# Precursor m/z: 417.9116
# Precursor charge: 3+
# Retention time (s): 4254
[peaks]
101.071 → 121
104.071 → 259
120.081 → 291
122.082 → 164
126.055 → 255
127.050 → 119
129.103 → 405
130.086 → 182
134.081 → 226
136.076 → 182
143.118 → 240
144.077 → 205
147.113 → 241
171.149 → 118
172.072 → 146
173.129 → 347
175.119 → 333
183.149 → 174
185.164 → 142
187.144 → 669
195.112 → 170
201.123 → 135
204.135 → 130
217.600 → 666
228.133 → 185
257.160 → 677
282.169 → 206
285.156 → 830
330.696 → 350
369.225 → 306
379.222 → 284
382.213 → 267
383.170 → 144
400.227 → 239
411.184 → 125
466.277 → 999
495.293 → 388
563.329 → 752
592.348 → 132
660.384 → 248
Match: [Carbamidomethyl]-NLPLPPPPPPR, strong
Calculated monoisotopic mass: 1250.7135 Da; Intensity explained: 52%; Cleavages seen: 9 of 10; Species: Homo sapiens; Precursor neutral mass: 1250.713 Da; Order not shown by the fragments: none
Peaks accounted for: 175.119 y1 +R, 369.225 y3 +PP, 466.277 y4 +P, 563.329 y5 +P, 282.169 y5^2, 660.384 y6 +P, 330.696 y6^2, 379.222 y7^2 +P, 172.072 b1 +[Carbamidomethyl]-N, 285.156 b2 +L, 382.213 b3 +P, 495.293 b4 +L, 592.348 b5 +P, 144.077 a1, 257.160 a2, 195.112 int PP

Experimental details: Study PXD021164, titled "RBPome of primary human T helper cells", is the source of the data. Origin (species): Homo sapiens. Conditions of this sample: material: CD4+ T helper cells (TH0 culture); treatment: UV crosslinking; extract: oligo-dT RNA interactome capture eluate, RNase treated. Digestion protease: trypsin. MS instrument: Q Exactive HF | fragmentation: HCD.